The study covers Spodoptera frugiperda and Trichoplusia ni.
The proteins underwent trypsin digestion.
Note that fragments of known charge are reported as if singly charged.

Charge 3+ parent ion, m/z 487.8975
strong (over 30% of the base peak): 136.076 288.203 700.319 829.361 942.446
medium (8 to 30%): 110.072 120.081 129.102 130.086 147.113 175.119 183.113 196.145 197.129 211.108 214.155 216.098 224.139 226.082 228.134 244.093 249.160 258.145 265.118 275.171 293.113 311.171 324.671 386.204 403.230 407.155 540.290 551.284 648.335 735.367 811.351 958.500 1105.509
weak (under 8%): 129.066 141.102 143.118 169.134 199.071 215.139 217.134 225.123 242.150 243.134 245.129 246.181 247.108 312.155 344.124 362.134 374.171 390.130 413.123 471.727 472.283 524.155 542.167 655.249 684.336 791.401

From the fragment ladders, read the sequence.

With m/z 487.8975 and charge 3+, the precursor has a neutral mass of 1460.671 Da.

y ladder (C-terminus first), start = water + proton (19.018):
y1 175.119: +156.101 = R
y2 288.203: +113.084 = L/I
y3 403.230: +115.027 = D
y4 540.290: +137.060 = H
y5 700.319: +160.029 = C(+57.02)
y6 829.361: +129.042 = E
y7 942.446: +113.085 = L/I
y8 1105.509: +163.063 = Y
From the last y ion to the whole peptide (MH+): 356.17 = an unresolved gap

Reading, N- to C-terminus: [356.17]YLEC(+57.02)HDLR (unresolved stretches are given as masses). Read L as L or I.

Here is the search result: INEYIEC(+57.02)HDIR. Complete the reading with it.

356.17: INE, 356.170 by calculation
The peptide's calculated mass is 1460.672 Da.

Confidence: 0.99
Peak annotations:
mz,ion
175.12,y1
288.20,y2
403.23,y3
540.29,y4
700.32,y5
829.36,y6
942.45,y7
471.73,y7++
1105.51,y8
228.13,b2
386.20,y3-NH3
811.35,y6-H2O
211.11,b2-NH3
215.14,int IE-CO
216.10,int NE-CO
225.12,int IE-H2O
226.08,int NE-H2O
243.13,int IE
244.09,int NE
265.12,int EY-CO
293.11,int EY
407.16,int NEY
413.12,int C(+57.02)HD
542.17,int EC(+57.02)HD
110.07,imm H
136.08,imm Y